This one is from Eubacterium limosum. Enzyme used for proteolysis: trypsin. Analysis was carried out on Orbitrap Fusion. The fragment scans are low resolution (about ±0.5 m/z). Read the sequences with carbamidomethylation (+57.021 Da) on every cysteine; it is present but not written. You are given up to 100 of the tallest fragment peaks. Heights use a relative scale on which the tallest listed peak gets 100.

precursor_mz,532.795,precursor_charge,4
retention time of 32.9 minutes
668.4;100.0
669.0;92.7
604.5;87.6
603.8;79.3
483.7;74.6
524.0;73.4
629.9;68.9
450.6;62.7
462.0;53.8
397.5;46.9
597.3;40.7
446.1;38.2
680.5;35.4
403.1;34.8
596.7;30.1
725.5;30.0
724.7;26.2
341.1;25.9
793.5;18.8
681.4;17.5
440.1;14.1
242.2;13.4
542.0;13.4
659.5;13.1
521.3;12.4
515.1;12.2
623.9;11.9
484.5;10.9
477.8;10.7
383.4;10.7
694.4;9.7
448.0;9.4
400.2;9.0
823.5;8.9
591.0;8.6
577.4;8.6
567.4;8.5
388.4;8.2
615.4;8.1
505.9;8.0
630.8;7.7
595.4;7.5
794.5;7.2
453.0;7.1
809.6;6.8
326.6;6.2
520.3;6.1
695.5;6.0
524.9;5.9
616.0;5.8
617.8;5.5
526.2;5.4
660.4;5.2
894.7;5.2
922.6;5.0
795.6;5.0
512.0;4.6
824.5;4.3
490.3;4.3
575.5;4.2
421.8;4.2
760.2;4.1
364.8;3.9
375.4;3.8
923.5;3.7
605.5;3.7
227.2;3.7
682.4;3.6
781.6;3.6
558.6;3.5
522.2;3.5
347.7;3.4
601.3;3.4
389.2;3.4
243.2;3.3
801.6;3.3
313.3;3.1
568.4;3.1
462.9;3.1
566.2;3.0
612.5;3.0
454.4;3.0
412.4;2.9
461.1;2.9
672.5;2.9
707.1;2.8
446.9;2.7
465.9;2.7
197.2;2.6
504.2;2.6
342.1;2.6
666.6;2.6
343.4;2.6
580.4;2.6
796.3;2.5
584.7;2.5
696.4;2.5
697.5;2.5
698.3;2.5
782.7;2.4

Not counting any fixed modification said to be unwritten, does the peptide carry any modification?
Modifications to report: none.

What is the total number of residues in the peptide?
Peptide length = 19 residues.

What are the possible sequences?
LKVPEILECFGNSLKPGAR [99%]

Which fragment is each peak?
242.2 [b_2]; 313.3 [a_3]; 341.1 [b_3 or b_6^2]; 397.5 [b_7^2]; 400.2 [y_4]; 403.1 [y_11^3]; 446.1 [y_12^3]; 450.6 [y_9^2]; 462.0 [b_8^2]; 483.7 [y_13^3]; 521.3 [y_14^3]; 524.0 [y_10^2]; 542.0 [b_9^2]; 567.4 [b_5]; 568.4 [b_5 13C]; 596.7 [y_16^3]; 603.8 [y_11^2]; 615.4 [b_10^2]; 629.9 [y_17^3]; 659.5 [y_12-18^2]; 668.4 [y_12^2]; 680.5 [b_6]; 681.4 [b_6 13C]; 724.7 [y_13^2]; 793.5 [b_7]; 794.5 [b_7 13C]; 922.6 [b_8]; 923.5 [b_8 13C]

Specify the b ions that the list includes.
b2, b5, b6, b7, b8, b9 and b10.

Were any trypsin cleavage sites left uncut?
Total missed: 1 (after K2).

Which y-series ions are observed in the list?
y4, y9, y10, y11, y12, y13, y14, y16 and y17.

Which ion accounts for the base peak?
Identity of m/z 668.4: y_12^2 - the last 12 residues (ECFGNSLKPGAR), charge 2+.